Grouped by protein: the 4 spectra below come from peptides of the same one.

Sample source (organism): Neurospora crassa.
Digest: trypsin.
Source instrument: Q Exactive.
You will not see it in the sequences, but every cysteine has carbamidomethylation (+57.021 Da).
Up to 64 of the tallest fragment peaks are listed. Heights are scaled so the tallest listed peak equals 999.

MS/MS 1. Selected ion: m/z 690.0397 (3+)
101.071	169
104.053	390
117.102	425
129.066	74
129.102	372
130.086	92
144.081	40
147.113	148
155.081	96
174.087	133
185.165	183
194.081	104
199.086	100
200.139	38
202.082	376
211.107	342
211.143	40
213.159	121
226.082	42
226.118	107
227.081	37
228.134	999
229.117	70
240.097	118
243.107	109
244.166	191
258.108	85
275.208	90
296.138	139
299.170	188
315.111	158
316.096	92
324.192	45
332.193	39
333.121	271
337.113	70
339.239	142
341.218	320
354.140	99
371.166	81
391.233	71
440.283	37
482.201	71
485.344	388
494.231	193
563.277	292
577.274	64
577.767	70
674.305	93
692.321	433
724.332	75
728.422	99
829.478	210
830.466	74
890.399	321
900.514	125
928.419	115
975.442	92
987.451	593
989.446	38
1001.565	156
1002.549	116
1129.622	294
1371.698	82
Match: VQLVEQNQGATATNEPLKK
Estimated confidence: very high
Alternative assignments: none
Matched peaks: b2 (228.134) | y4 (485.344) | y1-H2O (129.102) | b2-NH3 (211.107) | b3 (341.218) | y11 (1129.622) | y7 (829.478) | imm Q (101.071) | y9 (1001.565) | y1 (147.113) | int(PLK) (339.239) | y8 (900.514) | y6 (728.422) | y1-NH3 (130.086) | y2 (275.208) | int(QNQ) (371.166) | b3-NH3 (324.192) | a2 (200.139) | b4 (440.283)

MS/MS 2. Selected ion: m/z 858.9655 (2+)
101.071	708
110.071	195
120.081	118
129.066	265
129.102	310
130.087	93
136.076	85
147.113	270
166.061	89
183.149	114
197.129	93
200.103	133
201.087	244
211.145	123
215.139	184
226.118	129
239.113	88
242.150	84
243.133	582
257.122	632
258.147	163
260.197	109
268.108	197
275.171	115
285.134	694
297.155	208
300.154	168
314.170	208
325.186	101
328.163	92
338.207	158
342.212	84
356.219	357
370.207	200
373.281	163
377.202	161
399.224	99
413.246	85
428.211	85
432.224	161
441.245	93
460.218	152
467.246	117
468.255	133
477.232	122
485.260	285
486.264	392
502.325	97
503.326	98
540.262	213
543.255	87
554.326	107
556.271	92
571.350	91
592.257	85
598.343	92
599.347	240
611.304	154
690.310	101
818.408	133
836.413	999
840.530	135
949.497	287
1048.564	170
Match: GAQIADIVLPGAAYTEK
Estimated confidence: very high
Alternative assignments: none
Matched peaks: y8 (836.413) | a2 (101.071) | b3 (257.122) | y1-H2O (129.102) | y9 (949.497) | y1 (147.113) | b2 (129.066) | y4 (540.262) | int(PGAA) (297.155) | b4 (370.207) | y10 (1048.564) | int(IAD) (300.154) | y2-H2O (258.147) | y3 (377.202) | y5 (611.304) | int(PGAAY) (460.218) | int(GAA) (200.103) | y8-H2O (818.408) | int(PGA) (226.118) | int(ADIV) (399.224) | y1-NH3 (130.087) | b5 (441.245) | b6 (556.271) | b3-H2O (239.113) | int(QIAD) (428.211) | imm Y (136.076) | a4 (342.212)

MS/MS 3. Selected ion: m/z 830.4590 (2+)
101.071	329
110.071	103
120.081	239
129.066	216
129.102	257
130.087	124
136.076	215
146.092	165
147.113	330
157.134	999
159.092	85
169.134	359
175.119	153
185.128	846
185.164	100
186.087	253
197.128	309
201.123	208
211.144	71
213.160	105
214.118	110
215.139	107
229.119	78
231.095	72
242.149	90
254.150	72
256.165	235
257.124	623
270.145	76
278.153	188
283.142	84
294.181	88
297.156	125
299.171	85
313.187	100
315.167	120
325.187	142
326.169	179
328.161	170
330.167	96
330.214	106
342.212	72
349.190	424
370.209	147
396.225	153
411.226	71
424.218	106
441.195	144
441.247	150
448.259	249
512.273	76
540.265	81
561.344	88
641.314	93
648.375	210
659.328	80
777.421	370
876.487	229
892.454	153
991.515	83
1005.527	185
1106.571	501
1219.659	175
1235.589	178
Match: AIAGQLTEVESLVAMK
Estimated confidence: high
Alternative assignments: none
Matched peaks: a2 (157.134) | b2 (185.128) | int(AGQ) (257.124) | y10 (1106.571) | y3 (349.190) | y7 (777.421) | y1 (147.113) | imm Q (101.071) | int(LT-H2O) (197.128) | y1-H2O (129.102) | int(GQ) (186.087) | y4 (448.259) | b3 (256.165) | y8 (876.487) | int(AG) (129.066) | y6 (648.375) | int(SL) (201.123) | y2 (278.153) | y9 (1005.527) | y11 (1219.659) | b5 (441.247) | int(IAGQ) (370.209) | y1-NH3 (130.087) | int(LT) (215.139) | b5-NH3 (424.218) | int(LV) (213.160) | int(LV-CO) (185.164) | b4 (313.187) | int(TEV) (330.167) | int(QL) (242.149) | y5 (561.344) | int(GQL) (299.171) | int(EV) (229.119)

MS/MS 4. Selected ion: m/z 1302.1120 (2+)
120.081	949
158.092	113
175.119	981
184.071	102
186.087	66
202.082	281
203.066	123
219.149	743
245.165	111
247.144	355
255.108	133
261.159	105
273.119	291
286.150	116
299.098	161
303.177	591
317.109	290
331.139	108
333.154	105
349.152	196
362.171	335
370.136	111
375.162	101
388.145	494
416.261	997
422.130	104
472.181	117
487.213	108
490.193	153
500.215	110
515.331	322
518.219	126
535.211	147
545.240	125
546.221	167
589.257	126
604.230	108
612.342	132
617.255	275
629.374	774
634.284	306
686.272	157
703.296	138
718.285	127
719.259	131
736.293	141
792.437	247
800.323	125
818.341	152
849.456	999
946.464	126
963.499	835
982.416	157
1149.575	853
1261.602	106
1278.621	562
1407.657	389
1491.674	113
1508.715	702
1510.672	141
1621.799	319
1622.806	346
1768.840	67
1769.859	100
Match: FVDSNASNFLTEEWNGYNVLQR
Estimated confidence: very high
Alternative assignments: none
Matched peaks: y7 (849.456) | y3 (416.261) | y1 (175.119) | imm F (120.081) | y9 (1149.575) | y8 (963.499) | y5 (629.374) | a2 (219.149) | y12 (1508.715) | y2 (303.177) | y10 (1278.621) | int(DSNA) (388.145) | y11 (1407.657) | b2 (247.144) | y13 M+1 (1622.806) | b3 (362.171) | y4 (515.331) | y13 (1621.799) | b6 (634.284) | int(SNA) (273.119) | int(DSN) (317.109) | int(SN) (202.082) | b6-NH3 (617.255) | y6 (792.437) | int(SNF) (349.152) | b5-NH3 (546.221) | int(DSN-H2O) (299.098) | b9 (982.416) | b8-NH3 (818.341) | b7-H2O (703.296) | int(SNA-H2O) (255.108) | y5-NH3 (612.342) | y8-NH3 (946.464) | b5-H2O (545.240) | int(DS) (203.066) | y2-NH3 (286.150) | y12-NH3 (1491.674) | y1-NH3 (158.092) | int(SNF-H2O) (331.139) | y10-NH3 (1261.602) | int(FL) (261.159) | int(SN-H2O) (184.071) | int(NA) (186.087)

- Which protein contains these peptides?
  NADH-ubiquinone oxidoreductase 78 kDa subunit, mitochondrial (nuo78, P24918).

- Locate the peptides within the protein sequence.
  AIAGQLTEVESLVAMK (347-362), FVDSNASNFLTEEWNGYNVLQR (503-524), GAQIADIVLPGAAYTEK (580-596), VQLVEQNQGATATNEPLKK (674-692).

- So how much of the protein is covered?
  10% (74 of 744 residues).